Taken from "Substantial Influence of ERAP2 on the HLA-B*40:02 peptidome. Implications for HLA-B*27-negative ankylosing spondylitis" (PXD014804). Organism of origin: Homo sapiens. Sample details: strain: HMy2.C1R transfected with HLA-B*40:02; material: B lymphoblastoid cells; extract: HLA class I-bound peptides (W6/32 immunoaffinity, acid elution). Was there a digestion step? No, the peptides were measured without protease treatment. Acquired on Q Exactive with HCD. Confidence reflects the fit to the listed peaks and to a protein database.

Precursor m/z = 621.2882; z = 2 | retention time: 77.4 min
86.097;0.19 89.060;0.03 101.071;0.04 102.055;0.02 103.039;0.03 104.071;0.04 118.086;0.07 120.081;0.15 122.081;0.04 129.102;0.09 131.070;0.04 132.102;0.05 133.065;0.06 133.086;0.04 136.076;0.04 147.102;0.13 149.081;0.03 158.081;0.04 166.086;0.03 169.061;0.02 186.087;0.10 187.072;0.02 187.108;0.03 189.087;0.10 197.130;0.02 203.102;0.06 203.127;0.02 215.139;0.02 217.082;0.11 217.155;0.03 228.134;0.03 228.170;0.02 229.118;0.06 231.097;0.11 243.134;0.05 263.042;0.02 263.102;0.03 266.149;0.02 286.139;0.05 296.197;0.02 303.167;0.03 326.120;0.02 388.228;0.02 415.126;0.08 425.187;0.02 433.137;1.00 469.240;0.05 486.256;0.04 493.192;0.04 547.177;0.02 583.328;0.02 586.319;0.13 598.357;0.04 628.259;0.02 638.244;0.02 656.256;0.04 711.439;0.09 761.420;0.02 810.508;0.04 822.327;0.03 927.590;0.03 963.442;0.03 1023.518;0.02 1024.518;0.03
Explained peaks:
ion	m/z
y1	118.086
y3	303.167
y6	586.319
b2	231.097
b4	493.192
b5	656.256
y2-H2O	228.134
y2-NH3	229.118
y3-NH3	286.139
b5-H2O	638.244
b7-H2O	822.327
a2	203.102
a5	628.259
internal PSVGQ	469.240
imm(Q)	101.071
imm(E)	102.055
imm(F)	120.081
imm(Y)	136.076
Peptide: TEFDYPSVGQV 0.99
Molecular formula: C56H80N12O20
Monoisotopic mass: 1240.5612 Da
Precursor error: +0.5 ppm
Intensity explained: 25%
Bond coverage: 5 of 10
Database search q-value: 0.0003
Protein's organism: Homo sapiens
Order taken from the database: T1-E2, F3-D4, P6-V8, G9-Q10